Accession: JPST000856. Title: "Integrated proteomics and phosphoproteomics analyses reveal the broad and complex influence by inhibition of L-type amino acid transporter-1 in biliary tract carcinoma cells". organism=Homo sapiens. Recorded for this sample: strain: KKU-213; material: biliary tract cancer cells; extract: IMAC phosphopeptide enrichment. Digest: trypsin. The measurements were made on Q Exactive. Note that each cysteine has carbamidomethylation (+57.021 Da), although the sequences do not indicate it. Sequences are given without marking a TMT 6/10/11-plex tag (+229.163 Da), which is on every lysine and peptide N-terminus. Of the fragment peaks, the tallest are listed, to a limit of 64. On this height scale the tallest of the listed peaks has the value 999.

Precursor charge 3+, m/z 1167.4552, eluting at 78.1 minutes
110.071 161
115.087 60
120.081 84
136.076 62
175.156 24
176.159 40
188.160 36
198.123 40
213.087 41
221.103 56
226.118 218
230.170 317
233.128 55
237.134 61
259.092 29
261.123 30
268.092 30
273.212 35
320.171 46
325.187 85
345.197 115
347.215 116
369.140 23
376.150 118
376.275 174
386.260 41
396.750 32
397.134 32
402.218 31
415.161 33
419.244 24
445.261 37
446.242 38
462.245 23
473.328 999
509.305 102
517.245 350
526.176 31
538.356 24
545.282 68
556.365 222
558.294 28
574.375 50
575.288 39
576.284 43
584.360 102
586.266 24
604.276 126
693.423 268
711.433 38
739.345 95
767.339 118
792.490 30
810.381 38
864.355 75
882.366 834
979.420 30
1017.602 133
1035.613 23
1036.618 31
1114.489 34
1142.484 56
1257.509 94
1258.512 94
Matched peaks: nothing assigned
Top candidate: none found
Precursor neutral mass: 3499.344 Da